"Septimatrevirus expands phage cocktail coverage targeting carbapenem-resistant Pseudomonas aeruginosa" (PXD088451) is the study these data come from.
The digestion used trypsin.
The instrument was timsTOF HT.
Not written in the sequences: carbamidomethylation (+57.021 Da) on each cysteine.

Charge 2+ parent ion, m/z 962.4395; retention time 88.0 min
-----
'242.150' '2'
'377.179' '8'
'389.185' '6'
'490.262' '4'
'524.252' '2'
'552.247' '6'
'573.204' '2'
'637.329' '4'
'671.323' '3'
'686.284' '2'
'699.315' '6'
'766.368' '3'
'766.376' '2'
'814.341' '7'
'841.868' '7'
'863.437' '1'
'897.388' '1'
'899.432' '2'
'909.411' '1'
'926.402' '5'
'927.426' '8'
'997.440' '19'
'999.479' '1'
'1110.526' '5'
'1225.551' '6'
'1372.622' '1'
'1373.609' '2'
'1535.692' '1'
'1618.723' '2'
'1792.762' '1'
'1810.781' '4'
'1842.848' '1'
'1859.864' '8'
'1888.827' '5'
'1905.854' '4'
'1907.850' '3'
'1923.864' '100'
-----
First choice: LQM[Oxidation]YFDIACEFISDR 99%
Elemental formula: C85H126N20O27S2 | Theoretical neutral mass: 1922.8543 Da | Error: +5.3 ppm | Matched intensity: 88% | Backbone bonds with an ion: 12 of 14
Explained peaks: 242.15 -> b2 | 377.18 -> y3 | 389.19 -> b3 | 490.26 -> y4 | 524.25 -> a4 | 552.25 -> b4 | 573.20 -> internal M[Oxidation]YFD | 637.33 -> y5 | 671.32 -> a5 | 699.32 -> b5 | 766.38 -> y6 | 814.34 -> b6 | 841.87 -> y13^2+ | 897.39 -> y14-NH3^2+ | 899.43 -> a7 | 909.41 -> b7-H2O | 926.40 -> y7 | 927.43 -> b7 | 997.44 -> y8 | 1110.53 -> y9 | 1225.55 -> y10 | 1372.62 -> y11 | 1535.69 -> y12 | 1618.72 -> y13-CH4SO | 1792.76 -> y14-H2O | 1810.78 -> y14 | 1923.86 -> precursor